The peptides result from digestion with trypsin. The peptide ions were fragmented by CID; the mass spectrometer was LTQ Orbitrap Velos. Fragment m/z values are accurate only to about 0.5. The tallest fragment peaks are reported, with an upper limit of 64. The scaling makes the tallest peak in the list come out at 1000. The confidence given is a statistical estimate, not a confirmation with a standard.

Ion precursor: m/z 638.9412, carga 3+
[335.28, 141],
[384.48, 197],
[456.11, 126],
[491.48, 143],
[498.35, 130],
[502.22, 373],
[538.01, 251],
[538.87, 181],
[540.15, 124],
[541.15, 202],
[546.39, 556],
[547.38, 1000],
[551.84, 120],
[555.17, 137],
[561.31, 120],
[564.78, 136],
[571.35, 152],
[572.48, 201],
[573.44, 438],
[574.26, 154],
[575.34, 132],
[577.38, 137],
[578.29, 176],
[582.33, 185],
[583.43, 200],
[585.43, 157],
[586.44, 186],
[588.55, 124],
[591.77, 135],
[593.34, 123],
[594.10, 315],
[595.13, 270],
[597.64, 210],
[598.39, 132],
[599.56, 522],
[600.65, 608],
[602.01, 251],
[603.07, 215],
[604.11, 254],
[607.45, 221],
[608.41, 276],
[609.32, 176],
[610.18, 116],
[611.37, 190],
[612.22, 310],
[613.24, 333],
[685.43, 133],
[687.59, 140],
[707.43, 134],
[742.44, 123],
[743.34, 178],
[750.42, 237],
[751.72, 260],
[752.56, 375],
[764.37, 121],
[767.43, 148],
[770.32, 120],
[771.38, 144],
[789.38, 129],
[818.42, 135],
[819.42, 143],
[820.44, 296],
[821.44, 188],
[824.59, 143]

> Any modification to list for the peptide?
Yes, namely carbamidomethylation on C2 and a heavy SILAC label on R16.

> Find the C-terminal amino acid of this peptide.
That is arginine (R).

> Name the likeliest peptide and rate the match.
DC(cam)HEEVYAGSHQYPGR(+10) [0.98]

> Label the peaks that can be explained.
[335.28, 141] none,
[384.48, 197] none,
[456.11, 126] none,
[491.48, 143] none,
[498.35, 130] none,
[502.22, 373] y4,
[538.01, 251] none,
[538.87, 181] none,
[540.15, 124] none,
[541.15, 202] none,
[546.39, 556] none,
[547.38, 1000] y14(3+),
[551.84, 120] none,
[555.17, 137] none,
[561.31, 120] none,
[564.78, 136] none,
[571.35, 152] none,
[572.48, 201] none,
[573.44, 438] y10(2+),
[574.26, 154] none,
[575.34, 132] none,
[577.38, 137] none,
[578.29, 176] none,
[582.33, 185] none,
[583.43, 200] none,
[585.43, 157] none,
[586.44, 186] none,
[588.55, 124] none,
[591.77, 135] none,
[593.34, 123] none,
[594.10, 315] none,
[595.13, 270] none,
[597.64, 210] none,
[598.39, 132] none,
[599.56, 522] none,
[600.65, 608] y15(3+),
[602.01, 251] none,
[603.07, 215] none,
[604.11, 254] none,
[607.45, 221] none,
[608.41, 276] none,
[609.32, 176] none,
[610.18, 116] none,
[611.37, 190] none,
[612.22, 310] y5-18,
[613.24, 333] none,
[685.43, 133] none,
[687.59, 140] y12(2+),
[707.43, 134] b12(2+),
[742.44, 123] none,
[743.34, 178] none,
[750.42, 237] none,
[751.72, 260] none,
[752.56, 375] none,
[764.37, 121] none,
[767.43, 148] y6,
[770.32, 120] b6,
[771.38, 144] none,
[789.38, 129] none,
[818.42, 135] none,
[819.42, 143] none,
[820.44, 296] y14(2+),
[821.44, 188] none,
[824.59, 143] none

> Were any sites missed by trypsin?
The peptide contains none.

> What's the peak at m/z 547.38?
m/z 547.38 is due to y14(3+), that is, the last 14 residues (HEEVYAGSHQYPGR), charge 3+.

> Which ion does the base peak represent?
The peak at m/z 547.38 is y14(3+): the last 14 residues (HEEVYAGSHQYPGR), charge 3+.